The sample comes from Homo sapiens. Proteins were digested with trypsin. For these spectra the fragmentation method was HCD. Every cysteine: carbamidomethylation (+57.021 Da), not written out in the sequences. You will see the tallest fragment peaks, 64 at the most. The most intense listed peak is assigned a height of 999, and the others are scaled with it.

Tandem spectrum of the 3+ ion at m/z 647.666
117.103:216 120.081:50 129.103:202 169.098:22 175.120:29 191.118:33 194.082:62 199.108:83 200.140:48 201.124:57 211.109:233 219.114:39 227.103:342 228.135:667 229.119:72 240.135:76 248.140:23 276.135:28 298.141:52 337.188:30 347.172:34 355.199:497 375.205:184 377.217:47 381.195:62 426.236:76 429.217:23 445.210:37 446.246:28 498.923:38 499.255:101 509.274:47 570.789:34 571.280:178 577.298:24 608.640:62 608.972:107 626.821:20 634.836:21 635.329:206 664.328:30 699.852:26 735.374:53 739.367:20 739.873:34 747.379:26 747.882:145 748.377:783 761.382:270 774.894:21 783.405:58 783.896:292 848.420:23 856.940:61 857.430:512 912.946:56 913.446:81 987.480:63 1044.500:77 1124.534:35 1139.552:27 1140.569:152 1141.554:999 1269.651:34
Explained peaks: y1 +R = 175.120, y3 +TT = 377.217, y5 +AE = 577.298, y6 +S = 664.328, y7 +P = 761.382, y7(2+) = 381.195, y9 +PQ(deam) = 987.480, y10 +G = 1044.500, y11 +P = 1141.554, y11(2+) = 571.280, y12 +K = 1269.651, y12(2+) = 635.329, y13(2+) +E = 699.852, y14(2+) +P = 748.377, y15(2+) +A = 783.896, y16(2+) +F = 857.430, b2 +VQ = 228.135, b3 +F = 375.205, b4 +A = 446.246, y11-NH3 = 1124.534, y12-NH3(2+) = 626.821, y14-H2O(2+) = 739.367, y15-H2O(2+) = 774.894, y16-H2O(2+) = 848.420, y17-NH3(2+) = 912.946, b2-NH3 = 211.109, b4-NH3 = 429.217, b7-NH3 = 783.405, a2 = 200.140, internal-AP = 169.098, internal-FA-CO = 191.118, internal-PE-CO = 199.108, internal-FA = 219.114, internal-PE = 227.103, internal-QF-CO = 248.140, internal-QF = 276.135, internal-APE = 298.141, internal-PEK-H2O = 337.188, internal-QFA = 347.172, internal-PEK = 355.199, internal-APEK = 426.236, internal-FAPE = 445.210, internal-PEKPG = 509.274, imm F = 120.081, y14-H2O(2+) iso1 = 739.873, y17-NH3(2+) iso1 = 913.446
Best candidate: VQFAPEKPGPQ(deam)PSAETTR (confident, 99%)
Elemental formula: C85H133N23O29; Cleavages seen: 13 of 17; Precursor neutral mass: 1939.976 Da